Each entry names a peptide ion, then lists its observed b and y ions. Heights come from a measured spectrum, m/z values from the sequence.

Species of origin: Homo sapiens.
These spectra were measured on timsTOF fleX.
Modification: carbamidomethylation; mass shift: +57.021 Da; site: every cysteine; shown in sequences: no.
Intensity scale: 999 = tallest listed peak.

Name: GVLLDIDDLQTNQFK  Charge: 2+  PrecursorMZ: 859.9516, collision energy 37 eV
270.181,999 "b3";
294.181,244 "y2";
383.265,516 "b4";
422.240,489 "y3";
498.292,494 "b5";
536.283,330 "y4";
611.376,606 "b6";
637.330,276 "y5";
726.403,367 "b7";
765.389,638 "y6";
841.430,377 "b8";
878.473,298 "y7";
954.514,239 "b9";
993.500,255 "y8";
1082.573,351 "b10";
1108.527,489 "y9";
1183.620,165 "b11";
1221.611,53 "y10";
1336.638,234 "y11";
1425.722,255 "b13";
1449.722,202 "y12"

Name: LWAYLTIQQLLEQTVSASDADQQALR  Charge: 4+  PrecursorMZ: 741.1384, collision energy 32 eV
300.171,189 "b2";
359.240,445 "y3";
371.208,548 "b3";
487.299,999 "y4";
502.244,810 "y9²⁺";
534.271,384 "b4";
537.762,372 "y10²⁺";
581.278,579 "y11²⁺";
615.357,573 "y5";
630.813,524 "y12²⁺";
647.355,238 "b5";
681.336,378 "y13²⁺";
730.384,901 "y6";
745.366,189 "y14²⁺";
748.403,481 "b6";
801.421,341 "y7";
809.887,384 "y15²⁺";
861.487,432 "b7";
866.429,713 "y16²⁺";
916.448,207 "y8";
922.971,469 "y17²⁺";
987.000,347 "y18²⁺";
989.545,280 "b8";
1003.480,213 "y9";
1074.517,347 "y10";
1117.604,493 "b9";
1161.549,231 "y11";
1230.688,432 "b10";
1260.618,512 "y12";
1343.772,67 "b11";
1361.666,189 "y13";
1472.815,299 "b12"

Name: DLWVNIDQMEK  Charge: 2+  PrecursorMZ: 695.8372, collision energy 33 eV
415.198,968 "b3";
514.266,593 "b4";
535.254,617 "y4";
628.309,562 "b5";
650.281,382 "y5";
741.393,453 "b6";
763.365,679 "y6";
877.408,999 "y7";
976.477,913 "y8";
984.479,484 "b8";
1162.556,429 "y9"

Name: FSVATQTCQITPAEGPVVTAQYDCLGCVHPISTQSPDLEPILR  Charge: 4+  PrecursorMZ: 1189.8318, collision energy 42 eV
334.176,354 "b3";
405.213,827 "b4";
476.777,483 "y8²⁺";
498.340,892 "y4";
506.261,483 "b5";
520.293,360 "y9²⁺";
627.382,134 "y5";
634.320,660 "b6";
678.362,295 "y12²⁺";
735.367,623 "b7";
740.466,263 "y6";
783.430,204 "y14²⁺";
851.960,634 "y15²⁺";
855.493,226 "y7";
895.398,575 "b8";
901.494,370 "y16²⁺";
952.546,279 "y8";
981.509,387 "y17²⁺";
1010.020,607 "y18²⁺";
1023.456,392 "b9";
1039.578,328 "y9";
1066.562,424 "y19²⁺";
1136.541,768 "b10";
1146.577,398 "y20²⁺";
1167.637,247 "y10";
1204.091,999 "y21²⁺";
1237.588,703 "b11";
1268.684,457 "y11";
1285.623,462 "y22²⁺";
1349.652,639 "y23²⁺";
1355.717,86 "y12";
1385.170,596 "y24²⁺";
1405.678,118 "b13";
1435.694,376 "y25²⁺";
1485.228,580 "y26²⁺";
1534.721,365 "b14";
1534.763,118 "y27²⁺";
1565.853,231 "y14";
1583.289,183 "y28²⁺";
1591.742,124 "b15";
1676.321,183 "y30²⁺"

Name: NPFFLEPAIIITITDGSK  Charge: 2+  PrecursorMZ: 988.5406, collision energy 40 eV
359.171,710 "b3";
506.240,999 "b4";
507.241,789 "y5";
619.324,710 "b5";
620.325,868 "y6";
721.373,749 "y7";
748.366,815 "b6";
834.457,171 "y8";
916.456,276 "b8";
1228.715,605 "y12";
1357.757,618 "y13"

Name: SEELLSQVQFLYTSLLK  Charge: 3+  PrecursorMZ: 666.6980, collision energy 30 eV
346.124,376 "b3";
459.209,831 "b4";
460.313,999 "y4";
556.821,791 "y9²⁺";
561.361,559 "y5";
572.293,663 "b5";
659.325,839 "b6";
713.901,480 "y12²⁺";
724.424,807 "y6";
770.443,224 "y13²⁺";
787.383,959 "b7";
826.985,735 "y14²⁺";
837.508,759 "y7";
886.452,431 "b8";
891.506,599 "y15²⁺";
984.576,567 "y8";
1014.510,551 "b9";
1112.635,176 "y9";
1161.579,448 "b10";
1211.703,471 "y10";
1274.663,823 "b11"

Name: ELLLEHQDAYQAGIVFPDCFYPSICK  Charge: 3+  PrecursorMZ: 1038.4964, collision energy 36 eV
307.143,404 "y2";
420.228,506 "y3";
469.302,500 "b4";
507.260,616 "y4";
604.312,841 "y5";
643.781,472 "y10²⁺";
670.828,999 "b11²⁺";
706.346,459 "b12²⁺";
717.315,417 "y11²⁺";
734.857,671 "b13²⁺";
735.404,424 "b6";
767.376,766 "y6";
791.399,938 "b14²⁺";
823.391,527 "y13²⁺";
840.933,630 "b15²⁺";
851.902,616 "y14²⁺";
887.421,527 "y15²⁺";
914.444,376 "y7";
914.467,876 "b16²⁺";
1032.982,205 "y17²⁺";
1068.500,445 "y18²⁺";
1212.589,164 "b10";
1255.589,513 "b21²⁺";
1258.572,178 "y21²⁺";
1286.554,294 "y10";
1340.648,294 "b11";
1411.685,68 "b12";
1433.623,575 "y11";
1468.707,226 "b13";
1532.691,465 "y12"